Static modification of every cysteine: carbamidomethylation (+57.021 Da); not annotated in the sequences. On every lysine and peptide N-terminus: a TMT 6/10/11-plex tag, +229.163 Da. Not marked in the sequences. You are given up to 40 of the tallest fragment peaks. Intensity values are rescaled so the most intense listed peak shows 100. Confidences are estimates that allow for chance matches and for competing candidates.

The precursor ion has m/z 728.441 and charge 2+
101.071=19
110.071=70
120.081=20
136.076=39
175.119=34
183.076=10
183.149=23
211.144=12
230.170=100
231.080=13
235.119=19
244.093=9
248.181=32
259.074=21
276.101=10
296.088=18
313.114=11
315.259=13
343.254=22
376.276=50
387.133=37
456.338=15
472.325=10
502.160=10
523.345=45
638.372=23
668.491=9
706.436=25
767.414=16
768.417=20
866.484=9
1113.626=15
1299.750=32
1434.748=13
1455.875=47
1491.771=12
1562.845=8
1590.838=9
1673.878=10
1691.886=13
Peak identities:
175.119,y1 +R
1113.626,y9
343.254,b1 +I
456.338,b2 +L
668.491,b4 +VL
315.259,a1
1455.875,precursor
101.071,Q immonium
230.170,intact tag
Top hit: ILVLQNELER - strong
PTMs: only the fixed ones | Calculated mass: 1454.8660 Da | Matched intensity: 30% | Backbone bonds with an ion: 4 of 9 | Source protein: UV radiation resistance-associated gene protein (UVRAG, Q9P2Y5) | Protein positions: 244-253 | Organism: Homo sapiens | Order not fixed by the main ion series: V3-L4, Q5-E9

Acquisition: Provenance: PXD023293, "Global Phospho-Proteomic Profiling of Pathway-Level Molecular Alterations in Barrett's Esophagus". The material is from Homo sapiens. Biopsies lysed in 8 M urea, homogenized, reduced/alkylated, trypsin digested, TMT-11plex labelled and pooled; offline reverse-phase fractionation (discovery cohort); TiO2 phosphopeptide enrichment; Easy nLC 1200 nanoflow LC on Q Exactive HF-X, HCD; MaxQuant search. Recorded for this sample: material: esophageal biopsy; multiplexed: Barrett's esophagus, paired adjacent normal and non-Barrett's control biopsies. The protein sample was treated with trypsin for digestion. MS used: Q Exactive HF-X. These are deconvoluted peaks, so an ion of higher charge, the precursor included, can appear at its 1+ m/z.